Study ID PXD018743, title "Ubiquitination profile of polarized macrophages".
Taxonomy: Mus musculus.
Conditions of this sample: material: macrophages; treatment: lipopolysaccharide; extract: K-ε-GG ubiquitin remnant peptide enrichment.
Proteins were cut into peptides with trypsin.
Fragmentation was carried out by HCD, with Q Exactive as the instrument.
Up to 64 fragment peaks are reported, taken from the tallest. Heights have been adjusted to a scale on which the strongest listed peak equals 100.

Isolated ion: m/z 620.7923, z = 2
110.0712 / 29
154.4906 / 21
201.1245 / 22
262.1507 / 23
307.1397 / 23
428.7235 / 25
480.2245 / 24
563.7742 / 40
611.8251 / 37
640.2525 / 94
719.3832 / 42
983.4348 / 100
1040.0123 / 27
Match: ASVTK[GG]C[Carbamidomethyl]SMSR (90%)
Elemental formula: C47H85N17O18S2
Monoisotopic mass: 1239.5700 Da
Error: +0.0 ppm
Bond coverage: 4 of 9
Measured neutral mass: 1239.570 Da
Order not fixed by the main ion series: A1-V3, T4-K5, S7-M8, S9-R10
Peaks accounted for: 201.1245: internal VT, 262.1507: y2, 480.2245: y4, 640.2525: y5, 983.4348: y7